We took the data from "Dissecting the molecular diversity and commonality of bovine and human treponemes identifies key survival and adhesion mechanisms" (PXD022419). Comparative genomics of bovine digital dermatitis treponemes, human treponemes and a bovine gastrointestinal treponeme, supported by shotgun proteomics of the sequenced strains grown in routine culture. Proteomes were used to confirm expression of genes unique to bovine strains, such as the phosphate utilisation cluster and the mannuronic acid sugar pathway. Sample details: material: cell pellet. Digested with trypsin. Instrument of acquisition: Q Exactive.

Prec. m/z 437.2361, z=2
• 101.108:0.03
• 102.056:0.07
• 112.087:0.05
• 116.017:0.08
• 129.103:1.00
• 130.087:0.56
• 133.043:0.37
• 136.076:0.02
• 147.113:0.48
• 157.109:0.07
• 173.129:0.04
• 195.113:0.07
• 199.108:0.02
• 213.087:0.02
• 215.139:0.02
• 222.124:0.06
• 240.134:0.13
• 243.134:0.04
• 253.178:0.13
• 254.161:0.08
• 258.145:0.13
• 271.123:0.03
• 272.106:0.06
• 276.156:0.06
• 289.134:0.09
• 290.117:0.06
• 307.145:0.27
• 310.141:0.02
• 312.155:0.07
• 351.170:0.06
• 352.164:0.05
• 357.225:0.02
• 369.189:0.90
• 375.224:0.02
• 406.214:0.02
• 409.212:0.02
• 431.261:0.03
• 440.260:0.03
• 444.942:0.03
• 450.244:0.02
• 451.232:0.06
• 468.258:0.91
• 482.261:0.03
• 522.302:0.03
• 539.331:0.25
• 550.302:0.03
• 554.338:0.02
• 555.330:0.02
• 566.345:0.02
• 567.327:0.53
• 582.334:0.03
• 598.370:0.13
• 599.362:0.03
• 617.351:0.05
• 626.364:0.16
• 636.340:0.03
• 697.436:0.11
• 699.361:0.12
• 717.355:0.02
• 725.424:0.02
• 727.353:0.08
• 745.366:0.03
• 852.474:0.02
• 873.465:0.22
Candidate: RPDVVC[Carbamidomethyl]K
Certainty: 99%
Modified residues: carbamidomethylation on C6 | Elemental formula: C36H64N12O11S | Calculated monoisotopic mass: 872.4538 Da | Precursor mass error: +4.4 ppm | Protein: Cysteine--tRNA ligase (cysS, A0AA87TGE6) | Residues the ladder does not order: none
Ion assignments: 147.113 is y1; 307.145 is y2; 406.214 is y3; 717.355 is y6; 254.161 is b2; 369.189 is b3; 468.258 is b4; 567.327 is b5; 727.353 is b6; 129.103 is y1-H2O; 130.087 is y1-NH3; 289.134 is y2-H2O; 290.117 is y2-NH3; 352.164 is b3-NH3; 450.244 is b4-H2O; 451.232 is b4-NH3; 550.302 is b5-NH3; 440.260 is a4; 539.331 is a5; 699.361 is a6; 873.465 is parent; 213.087 is PD internal; 312.155 is PDV internal; 101.108 is immonium K; 112.087 is immonium R-NH3; 133.043 is immonium C(cam)